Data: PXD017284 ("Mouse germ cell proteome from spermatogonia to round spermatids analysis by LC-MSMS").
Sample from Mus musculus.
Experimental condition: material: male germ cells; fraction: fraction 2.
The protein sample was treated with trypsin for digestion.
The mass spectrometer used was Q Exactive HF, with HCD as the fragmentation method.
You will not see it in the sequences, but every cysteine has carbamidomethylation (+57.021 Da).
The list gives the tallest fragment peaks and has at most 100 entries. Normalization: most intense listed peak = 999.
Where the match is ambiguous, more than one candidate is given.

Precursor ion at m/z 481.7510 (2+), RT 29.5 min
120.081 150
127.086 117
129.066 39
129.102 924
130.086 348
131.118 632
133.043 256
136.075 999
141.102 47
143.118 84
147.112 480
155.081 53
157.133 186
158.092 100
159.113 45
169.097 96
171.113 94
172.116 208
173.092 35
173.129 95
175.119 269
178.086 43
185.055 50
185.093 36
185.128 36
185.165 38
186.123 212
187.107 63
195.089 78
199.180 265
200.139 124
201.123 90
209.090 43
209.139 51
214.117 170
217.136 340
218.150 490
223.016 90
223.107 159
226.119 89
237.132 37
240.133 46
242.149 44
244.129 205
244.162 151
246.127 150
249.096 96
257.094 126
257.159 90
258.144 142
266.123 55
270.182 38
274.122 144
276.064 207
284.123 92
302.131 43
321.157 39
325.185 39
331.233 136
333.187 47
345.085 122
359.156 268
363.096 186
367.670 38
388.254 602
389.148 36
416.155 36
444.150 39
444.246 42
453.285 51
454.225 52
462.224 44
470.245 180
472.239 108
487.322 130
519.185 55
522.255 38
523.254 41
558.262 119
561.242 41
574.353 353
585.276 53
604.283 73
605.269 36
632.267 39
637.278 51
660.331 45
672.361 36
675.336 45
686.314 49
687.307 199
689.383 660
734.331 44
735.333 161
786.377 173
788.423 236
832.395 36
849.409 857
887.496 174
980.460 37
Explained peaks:
y_1 147.112
y_2 218.150
y_3 331.233
y_4 388.254
y_5 487.322
y_5^2 244.162
y_6 574.353
y_7 689.383
y_8 849.409
b_2 274.122
b_3 389.148
b_6 632.267
y_1-H2O 129.102
y_1-NH3 130.086
y_2-H2O 200.139
y_2-NH3 201.123
y_7-NH3 672.361
a_2 246.127
internal SVG-H2O 226.119
internal GLA 242.149
internal SVG 244.129
internal VGL 270.182
internal CDS-H2O 345.085
internal DSVG 359.156
internal CDS 363.096
imm(C(cam)) 133.043
Candidate sequences: {"ICDSVGLAK": 0.99}
PTMs: only the fixed ones | Theoretical neutral mass: 961.4903 Da | Matched intensity: 46% | Cleavages seen: 8 of 8 | Protein: DCC-interacting protein 13-alpha (Appl1, Q8K3H0) | Species: Mus musculus | Order not fixed by the main ion series: none